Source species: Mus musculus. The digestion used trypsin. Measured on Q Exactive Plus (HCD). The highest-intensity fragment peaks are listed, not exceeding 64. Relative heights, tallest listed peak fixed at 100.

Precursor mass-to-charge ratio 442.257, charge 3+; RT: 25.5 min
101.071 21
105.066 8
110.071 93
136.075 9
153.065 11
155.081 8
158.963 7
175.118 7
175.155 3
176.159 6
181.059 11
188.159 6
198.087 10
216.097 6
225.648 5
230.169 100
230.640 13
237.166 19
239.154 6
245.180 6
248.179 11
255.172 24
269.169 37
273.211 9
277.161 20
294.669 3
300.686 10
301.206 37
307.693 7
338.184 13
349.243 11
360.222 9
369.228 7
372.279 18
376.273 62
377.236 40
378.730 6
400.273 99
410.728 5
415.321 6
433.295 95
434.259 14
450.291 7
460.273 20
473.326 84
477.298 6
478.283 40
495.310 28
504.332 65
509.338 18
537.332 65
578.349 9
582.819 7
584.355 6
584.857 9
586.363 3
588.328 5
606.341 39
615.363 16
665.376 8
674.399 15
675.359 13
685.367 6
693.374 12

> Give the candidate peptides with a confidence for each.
{"(tmt)-FTQSQAGK(tmt)": "almost certain, 99%"}

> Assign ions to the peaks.
mz,ion
101.071,imm Q
230.169,intact tag
349.243,a1
376.273,y1
377.236,b1
433.295,y2
450.291,a2
460.273,b2-H2O
478.283,b2
504.332,y3
578.349,a3
588.328,b3-H2O
606.341,b3
615.363,y4-NH3
665.376,a4
675.359,b4-H2O
693.374,b4

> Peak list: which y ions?
y1, y2 and y3.